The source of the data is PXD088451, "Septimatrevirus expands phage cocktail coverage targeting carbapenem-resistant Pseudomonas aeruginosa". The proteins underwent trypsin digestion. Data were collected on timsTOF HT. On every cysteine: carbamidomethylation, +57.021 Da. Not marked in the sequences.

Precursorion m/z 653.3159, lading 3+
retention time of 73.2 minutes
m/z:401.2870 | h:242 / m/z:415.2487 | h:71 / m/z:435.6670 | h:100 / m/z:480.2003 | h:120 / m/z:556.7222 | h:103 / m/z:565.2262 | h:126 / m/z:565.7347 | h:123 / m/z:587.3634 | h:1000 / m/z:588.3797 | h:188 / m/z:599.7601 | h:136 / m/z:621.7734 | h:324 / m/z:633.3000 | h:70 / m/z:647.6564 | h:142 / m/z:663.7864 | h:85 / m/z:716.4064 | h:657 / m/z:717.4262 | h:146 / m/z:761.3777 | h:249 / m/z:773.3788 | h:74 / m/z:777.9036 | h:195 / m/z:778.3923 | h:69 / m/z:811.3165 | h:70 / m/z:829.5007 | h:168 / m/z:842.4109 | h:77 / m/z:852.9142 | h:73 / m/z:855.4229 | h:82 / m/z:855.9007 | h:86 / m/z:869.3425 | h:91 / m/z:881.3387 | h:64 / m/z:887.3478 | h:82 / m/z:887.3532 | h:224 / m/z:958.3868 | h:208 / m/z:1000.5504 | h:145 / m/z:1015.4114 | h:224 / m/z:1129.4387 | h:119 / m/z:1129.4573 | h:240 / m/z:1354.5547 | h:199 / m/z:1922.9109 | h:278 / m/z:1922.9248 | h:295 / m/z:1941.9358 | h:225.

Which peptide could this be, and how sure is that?
1) FTEHENEAGNLEWLIR, probability 0.99

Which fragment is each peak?
y3	401.29
y4	587.36
y5	716.41
y6	829.50
y6 2+	415.25
y8	1000.55
y14 2+	855.42
b7	887.35
b8	958.39
b9	1015.41
b10	1129.46
b10 2+	565.23
b11 2+	621.77
b7-H2O	869.34
b7-NH3 2+	435.67
b10-NH3 2+	556.72
b12-NH3	1354.55

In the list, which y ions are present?
y3, y4, y5, y6, y8 and y14.

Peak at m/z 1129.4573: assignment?
The m/z 1129.4573 peak is b10, meaning the first 10 residues (FTEHENEAGN), charge 1+.

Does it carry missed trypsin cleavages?
Zero missed sites.